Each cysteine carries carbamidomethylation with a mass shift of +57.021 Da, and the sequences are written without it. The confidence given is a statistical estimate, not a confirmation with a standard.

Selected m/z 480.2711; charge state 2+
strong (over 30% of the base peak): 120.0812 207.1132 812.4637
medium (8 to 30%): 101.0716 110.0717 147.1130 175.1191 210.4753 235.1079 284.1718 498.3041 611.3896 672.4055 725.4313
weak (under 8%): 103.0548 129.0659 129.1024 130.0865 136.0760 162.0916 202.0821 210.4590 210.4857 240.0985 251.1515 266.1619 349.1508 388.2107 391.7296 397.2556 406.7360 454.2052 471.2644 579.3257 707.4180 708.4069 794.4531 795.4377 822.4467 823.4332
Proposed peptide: FSNLTIHK
P(correct): 99%
Chemical formula: C44H70N12O12
Calculated mass: 958.5236 Da
Backbone bonds with an ion: 7 of 7
Source protein: Zinc finger protein 107 (ZNF107, Q9UII5)
Organism: Homo sapiens
Neutral mass: 958.528 Da
Peak assignments: 147.1130 = y1 +K | 284.1718 = y2 +H | 397.2556 = y3 +I | 498.3041 = y4 +T | 611.3896 = y5 +L | 725.4313 = y6 +N | 812.4637 = y7 +S | 406.7360 = y7²⁺ | 235.1079 = b2 +FS | 349.1508 = b3 +N | 129.1024 = y1-H2O | 130.0865 = y1-NH3 | 266.1619 = y2-H2O | 707.4180 = y6-H2O | 708.4069 = y6-NH3 | 794.4531 = y7-H2O | 795.4377 = y7-NH3 | 207.1132 = a2 | 471.2644 = precursor-H2O²⁺ | 202.0821 = SN internal | 251.1515 = IH internal | 110.0717 = H immonium | 120.0812 = F immonium

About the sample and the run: The sample material stems from Homo sapiens. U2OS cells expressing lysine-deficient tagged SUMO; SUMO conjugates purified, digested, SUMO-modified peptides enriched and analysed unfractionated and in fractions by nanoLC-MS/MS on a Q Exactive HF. Sample conditions: strain: U2OS; material: cells; method: Q Exactive HF; fraction: F5. The proteins underwent trypsin digestion. Fragmented by HCD.